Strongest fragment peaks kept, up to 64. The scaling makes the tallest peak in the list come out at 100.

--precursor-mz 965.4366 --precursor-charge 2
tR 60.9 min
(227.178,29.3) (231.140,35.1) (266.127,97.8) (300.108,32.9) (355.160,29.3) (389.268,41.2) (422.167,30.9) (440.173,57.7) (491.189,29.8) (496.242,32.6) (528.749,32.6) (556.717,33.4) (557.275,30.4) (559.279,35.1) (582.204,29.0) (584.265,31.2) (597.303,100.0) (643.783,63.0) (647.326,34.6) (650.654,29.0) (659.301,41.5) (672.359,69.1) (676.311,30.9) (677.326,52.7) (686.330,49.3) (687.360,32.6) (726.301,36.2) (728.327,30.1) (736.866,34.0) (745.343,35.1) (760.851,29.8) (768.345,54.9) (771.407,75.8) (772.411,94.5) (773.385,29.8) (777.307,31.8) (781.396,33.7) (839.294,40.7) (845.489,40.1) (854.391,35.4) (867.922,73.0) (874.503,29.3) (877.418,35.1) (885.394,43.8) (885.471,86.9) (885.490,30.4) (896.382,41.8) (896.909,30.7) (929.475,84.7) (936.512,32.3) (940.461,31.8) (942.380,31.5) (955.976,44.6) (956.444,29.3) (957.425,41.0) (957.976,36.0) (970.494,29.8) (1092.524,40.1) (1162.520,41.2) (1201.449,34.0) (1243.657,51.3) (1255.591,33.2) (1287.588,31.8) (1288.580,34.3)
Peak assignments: 266.127 = b2, 422.167 = b3-H2O, 440.173 = b3, 597.303 = y4, 768.345 = b6, 896.909 = y13^2+, 942.380 = b7, 956.444 = prec-H2O^2+, 1162.520 = y8
Putative peptide: HQC[Propionamide]SQLC[Propionamide]LYDWYTK - 50%

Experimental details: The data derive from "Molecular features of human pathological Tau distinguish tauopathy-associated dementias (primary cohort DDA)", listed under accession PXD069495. This sample is of Homo sapiens origin. Experimental condition: material: cerebral cortex; clinical group: chronic traumatic encephalopathy; extract: sarkosyl-insoluble fraction. The enzyme used for digestion was trypsin. The data come from timsTOF Pro.